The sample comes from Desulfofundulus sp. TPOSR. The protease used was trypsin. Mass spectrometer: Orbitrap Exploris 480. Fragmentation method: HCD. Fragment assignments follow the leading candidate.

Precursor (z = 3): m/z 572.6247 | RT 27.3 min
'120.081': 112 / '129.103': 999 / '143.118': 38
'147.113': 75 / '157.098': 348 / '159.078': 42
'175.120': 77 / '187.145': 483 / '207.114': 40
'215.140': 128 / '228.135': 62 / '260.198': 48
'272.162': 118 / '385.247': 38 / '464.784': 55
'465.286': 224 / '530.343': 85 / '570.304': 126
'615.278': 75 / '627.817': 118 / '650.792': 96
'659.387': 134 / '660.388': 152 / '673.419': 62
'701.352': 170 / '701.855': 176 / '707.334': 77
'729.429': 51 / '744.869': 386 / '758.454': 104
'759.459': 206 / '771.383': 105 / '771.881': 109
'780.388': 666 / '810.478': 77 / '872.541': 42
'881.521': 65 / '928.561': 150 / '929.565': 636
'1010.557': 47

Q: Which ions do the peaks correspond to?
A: y1 at 147.113, y2 at 260.198, y5 at 673.419, y6 at 810.478, y7 at 881.521, y8 at 1010.557, y9++ at 570.304, y10++ at 627.817, y11++ at 701.352, y12++ at 744.869, y13++ at 780.388, b2 at 157.098, b3 at 228.135, y13-H2O++ at 771.383, y13-NH3++ at 771.881, a2 at 129.103, internal AS at 159.078, immonium F at 120.081, y11++ isotope at 701.855

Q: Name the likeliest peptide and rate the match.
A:
  GVASFDEEAHRWALK (99%)